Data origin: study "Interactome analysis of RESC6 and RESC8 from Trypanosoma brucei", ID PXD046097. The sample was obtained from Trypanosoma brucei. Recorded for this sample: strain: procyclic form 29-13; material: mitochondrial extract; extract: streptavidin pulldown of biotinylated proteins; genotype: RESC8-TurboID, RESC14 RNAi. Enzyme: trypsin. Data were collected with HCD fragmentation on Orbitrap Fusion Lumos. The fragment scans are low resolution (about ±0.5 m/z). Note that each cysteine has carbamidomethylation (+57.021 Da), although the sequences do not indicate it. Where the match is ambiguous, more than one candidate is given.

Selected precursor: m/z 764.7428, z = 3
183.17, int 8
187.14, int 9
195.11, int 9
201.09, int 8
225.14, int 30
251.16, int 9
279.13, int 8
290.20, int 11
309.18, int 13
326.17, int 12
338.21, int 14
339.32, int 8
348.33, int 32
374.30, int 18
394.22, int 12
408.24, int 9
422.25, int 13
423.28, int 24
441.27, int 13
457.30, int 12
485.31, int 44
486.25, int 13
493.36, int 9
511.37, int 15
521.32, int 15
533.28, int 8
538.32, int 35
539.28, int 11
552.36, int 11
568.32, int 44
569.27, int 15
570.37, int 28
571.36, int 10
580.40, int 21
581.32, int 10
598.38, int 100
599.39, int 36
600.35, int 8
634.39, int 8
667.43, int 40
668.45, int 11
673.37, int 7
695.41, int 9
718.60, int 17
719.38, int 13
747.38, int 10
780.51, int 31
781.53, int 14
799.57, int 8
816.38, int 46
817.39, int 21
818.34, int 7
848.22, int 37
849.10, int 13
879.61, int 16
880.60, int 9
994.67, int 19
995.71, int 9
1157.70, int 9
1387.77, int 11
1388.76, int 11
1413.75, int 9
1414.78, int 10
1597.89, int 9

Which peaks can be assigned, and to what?
374.30 y3 +NIK; 511.37 y4 +H; 568.32 y5 +G; 667.43 y6 +V; 780.51 y7 +L; 879.61 y8 +V; 994.67 y9 +D; 1157.70 y10 +Y; 1387.77 y12 +DD; 1597.89 y14 +PL; 799.57 y14^2+; 533.28 y14^3+; 848.22 y15^2+ +P; 225.14 b2 +HS; 338.21 b3 +L; 485.31 b4 +F; 598.38 b5 +L; 695.41 b6 +P; 348.33 b6^2+; 1413.75 b12; 493.36 y4-H2O; 580.40 b5-H2O; 457.30 a4 or y12-H2O^3+; 570.37 a5 or y10-H2O^2+; 486.25 b4 iso1; 569.27 y5 iso1; 581.32 b5-H2O iso1; 599.39 b5 iso1; 668.45 y6 iso1; 781.53 y7 iso1; 880.60 y8 iso1; 995.71 y9 iso1; 1388.76 y12 iso1; 1414.78 b12 iso1

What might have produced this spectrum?
HSLFLPPLDDYDVLVGHNIK - 99%

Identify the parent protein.
DNA-directed DNA polymerase (Tb11.02.0770, Q386I5), residues 593 to 612.